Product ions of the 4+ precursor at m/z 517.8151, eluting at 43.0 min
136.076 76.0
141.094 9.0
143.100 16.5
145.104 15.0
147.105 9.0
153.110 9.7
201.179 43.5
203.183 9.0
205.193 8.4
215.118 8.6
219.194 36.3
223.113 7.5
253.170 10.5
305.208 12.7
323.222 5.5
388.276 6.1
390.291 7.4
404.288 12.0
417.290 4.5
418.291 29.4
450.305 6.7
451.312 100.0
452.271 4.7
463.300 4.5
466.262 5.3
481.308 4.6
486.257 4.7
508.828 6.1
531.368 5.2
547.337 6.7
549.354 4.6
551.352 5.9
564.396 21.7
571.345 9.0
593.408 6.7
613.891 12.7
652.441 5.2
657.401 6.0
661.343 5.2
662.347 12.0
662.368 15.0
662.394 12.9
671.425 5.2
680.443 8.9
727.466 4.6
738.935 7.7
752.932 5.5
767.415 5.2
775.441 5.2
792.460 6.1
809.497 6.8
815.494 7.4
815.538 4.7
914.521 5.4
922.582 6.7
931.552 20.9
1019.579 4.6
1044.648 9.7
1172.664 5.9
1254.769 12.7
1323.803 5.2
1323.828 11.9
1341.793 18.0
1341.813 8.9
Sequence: [+304.2054]-LEDLRIPISYIK[+304.2054] - 0.99
Calculated monoisotopic mass: 2067.2553 Da
Precursor error: -11.6 ppm
Intensity explained: 50%
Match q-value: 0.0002
Neutral mass: 2067.231 Da
Order not fixed by the main ion series: none
What each peak is: 451.31 [y(1)+], 136.08 [Y immonium], 418.29 [b(1)+], 564.40 [y(2)+], 931.55 [b(5)+], 662.37 [b(3)+], 662.39 [b(9)-H2O++], 305.21 [whole tag], 1254.77 [b(8)+], 1044.65 [b(6)+], 571.35 [b(7)++], 1341.81 [b(9)+], 390.29 [a(1)+], 809.50 [b(11)++], 547.34 [b(2)+], 752.93 [b(10)++], 914.52 [b(5)-NH3+], 466.26 [b(5)++], 1323.80 [b(9)-H2O+], 671.43 [b(9)++], 775.44 [b(4)+], 727.47 [y(3)+]

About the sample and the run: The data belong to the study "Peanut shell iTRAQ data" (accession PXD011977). The sample was taken from Arachis hypogaea. Conditions of this sample: run type: fraction series; material: shell; extract: high-pH reversed-phase peptide fraction; itraq channels: mixed treatment conditions. The sample was digested using trypsin. The peptides were measured on TripleTOF 5600.